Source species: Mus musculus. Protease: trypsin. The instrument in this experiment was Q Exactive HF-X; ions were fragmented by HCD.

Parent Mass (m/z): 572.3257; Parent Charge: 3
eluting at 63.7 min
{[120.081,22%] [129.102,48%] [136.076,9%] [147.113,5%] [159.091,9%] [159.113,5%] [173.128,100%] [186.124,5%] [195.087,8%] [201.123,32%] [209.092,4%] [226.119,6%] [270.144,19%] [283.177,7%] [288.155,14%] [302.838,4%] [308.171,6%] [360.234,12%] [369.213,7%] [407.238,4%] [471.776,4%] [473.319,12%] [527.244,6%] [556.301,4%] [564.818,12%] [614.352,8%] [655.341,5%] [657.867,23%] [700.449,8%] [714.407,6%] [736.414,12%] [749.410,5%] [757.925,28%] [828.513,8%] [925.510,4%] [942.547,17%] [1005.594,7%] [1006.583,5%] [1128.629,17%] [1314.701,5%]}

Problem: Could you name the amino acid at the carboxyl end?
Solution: Lysine (K).

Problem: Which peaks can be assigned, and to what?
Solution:
  147.113 y_1 +K
  360.234 y_3 +GR
  473.319 y_4 +L
  700.449 y_6 +QV
  942.547 y_8 +NQ
  471.776 y_8²⁺
  1128.629 y_9 +W
  564.818 y_9²⁺
  614.352 y_10²⁺ +V
  657.867 y_11²⁺ +S
  714.407 y_12²⁺ +L
  757.925 y_13²⁺ +S
  201.123 b_2 +SL
  288.155 b_3 +S
  129.102 y_1-H2O
  556.301 y_9-NH3²⁺
  749.410 y_13-NH3²⁺
  270.144 b_3-H2O
  173.128 a_2
  159.091 W immonium

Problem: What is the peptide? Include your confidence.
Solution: SLSLSVWNQQVLGRK
Estimated confidence: 0.99

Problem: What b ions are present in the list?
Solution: b2 and b3.

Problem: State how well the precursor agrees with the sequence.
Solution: Expected m/z 572.3248; deviation +1.6 ppm.

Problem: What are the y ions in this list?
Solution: y1, y3, y4, y6, y8, y9, y10, y11, y12 and y13.

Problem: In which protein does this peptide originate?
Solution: Mediator of RNA polymerase II transcription subunit 14 (Med14, A2ABV5), residues 340 to 354.